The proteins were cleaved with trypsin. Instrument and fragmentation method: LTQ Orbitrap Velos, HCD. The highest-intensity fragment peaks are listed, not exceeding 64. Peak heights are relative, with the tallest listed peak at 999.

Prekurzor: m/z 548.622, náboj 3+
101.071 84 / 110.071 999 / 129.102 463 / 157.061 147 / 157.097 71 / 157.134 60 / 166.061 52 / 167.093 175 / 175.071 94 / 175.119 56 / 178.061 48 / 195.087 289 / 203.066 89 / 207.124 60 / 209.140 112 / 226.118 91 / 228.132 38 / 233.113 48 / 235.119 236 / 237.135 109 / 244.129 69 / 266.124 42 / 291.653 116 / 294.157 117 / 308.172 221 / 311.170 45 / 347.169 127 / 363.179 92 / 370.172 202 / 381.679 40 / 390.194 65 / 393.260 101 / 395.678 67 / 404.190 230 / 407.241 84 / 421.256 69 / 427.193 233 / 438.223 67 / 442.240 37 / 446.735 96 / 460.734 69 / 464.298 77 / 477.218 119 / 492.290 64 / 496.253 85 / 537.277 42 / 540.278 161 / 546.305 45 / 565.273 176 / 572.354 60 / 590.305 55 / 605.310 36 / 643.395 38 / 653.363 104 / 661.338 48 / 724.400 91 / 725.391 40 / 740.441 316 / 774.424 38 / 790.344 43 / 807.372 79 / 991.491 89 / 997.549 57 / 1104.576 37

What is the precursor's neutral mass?
First m/z − 1.00728, then × 3: 1642.844 Da.

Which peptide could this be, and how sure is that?
SDKPHQNLAIIGHVD
Certainty: 99%

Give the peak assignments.
- immonium Q, 101.071
- immonium H, 110.071
- int(GH-CO), 167.093
- a2, 175.071
- int(GH), 195.087
- b2, 203.066
- int(PH-CO), 207.124
- int(HV-CO), 209.140
- int(NL), 228.132
- y2, 233.113
- int(PH), 235.119
- int(HV), 237.135
- int(DK), 244.129
- int(HQ), 266.124
- int(GHV), 294.157
- int(IGH), 308.172
- b6++, 347.169
- int(PHQ), 363.179
- y3, 370.172
- b7-NH3++, 395.678
- b7++, 404.190
- int(IGHV), 407.241
- int(IIGH), 421.256
- y4, 427.193
- b8++, 460.734
- int(PHQN), 477.218
- b9++, 496.253
- a5, 537.277
- y5, 540.278
- b5, 565.273
- int(PHQNL), 590.305
- y6, 653.363
- int(PHQNLA), 661.338
- y7, 724.400
- b7-NH3, 790.344
- b7, 807.372
- b9, 991.491
- b10, 1104.576